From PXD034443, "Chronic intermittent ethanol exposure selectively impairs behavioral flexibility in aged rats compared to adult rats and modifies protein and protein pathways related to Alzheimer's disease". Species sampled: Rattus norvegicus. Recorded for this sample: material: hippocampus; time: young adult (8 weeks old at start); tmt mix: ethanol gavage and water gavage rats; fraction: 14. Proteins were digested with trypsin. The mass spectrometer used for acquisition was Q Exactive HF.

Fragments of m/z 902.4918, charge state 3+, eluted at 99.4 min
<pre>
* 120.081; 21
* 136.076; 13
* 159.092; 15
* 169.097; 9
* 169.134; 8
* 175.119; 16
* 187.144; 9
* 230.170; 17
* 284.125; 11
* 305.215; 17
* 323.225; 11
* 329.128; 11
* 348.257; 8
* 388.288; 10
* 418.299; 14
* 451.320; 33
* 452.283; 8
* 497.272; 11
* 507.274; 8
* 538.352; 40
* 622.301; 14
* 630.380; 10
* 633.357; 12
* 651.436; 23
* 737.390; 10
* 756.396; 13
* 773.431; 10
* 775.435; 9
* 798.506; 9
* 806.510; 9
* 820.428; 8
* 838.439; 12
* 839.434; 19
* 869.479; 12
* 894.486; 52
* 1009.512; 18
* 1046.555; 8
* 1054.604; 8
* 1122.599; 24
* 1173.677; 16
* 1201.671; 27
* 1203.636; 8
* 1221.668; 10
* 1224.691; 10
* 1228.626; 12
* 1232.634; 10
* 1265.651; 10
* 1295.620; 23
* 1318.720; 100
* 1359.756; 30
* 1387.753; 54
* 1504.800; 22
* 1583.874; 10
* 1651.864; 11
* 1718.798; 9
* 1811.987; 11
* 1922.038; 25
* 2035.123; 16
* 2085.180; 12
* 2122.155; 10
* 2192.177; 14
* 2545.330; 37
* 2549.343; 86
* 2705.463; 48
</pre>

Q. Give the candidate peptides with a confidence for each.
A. [+304.2071]-SDDK[+304.2071]FWPVLDATFVMVAR
Probability: 0.99

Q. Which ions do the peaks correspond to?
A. [(120.081, "immonium F"), (159.092, "immonium W"), (175.119, "y1+"), (305.215, "tag ion"), (507.274, "b2+"), (622.301, "b3+"), (894.486, "y8+"), (1009.512, "y9+"), (1054.604, "b4+"), (1122.599, "y10+"), (1173.677, "a5+"), (1201.671, "b5+"), (1221.668, "y11+"), (1318.720, "y12+"), (1359.756, "a6+"), (1387.753, "b6+"), (1504.800, "y13+"), (1583.874, "b8+"), (1651.864, "y14+"), (1811.987, "b10+"), (2705.463, "p+")]

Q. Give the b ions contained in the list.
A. b2, b3, b4, b5, b6, b8 and b10.

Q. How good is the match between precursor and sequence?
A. The calculated value is m/z 902.4921, and the resulting error is -0.3 ppm.

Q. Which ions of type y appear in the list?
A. y1, y8, y9, y10, y11, y12, y13 and y14.

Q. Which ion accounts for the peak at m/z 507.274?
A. What appears at m/z 507.274 is b2+, namely the first 2 residues (SD), charge 1+.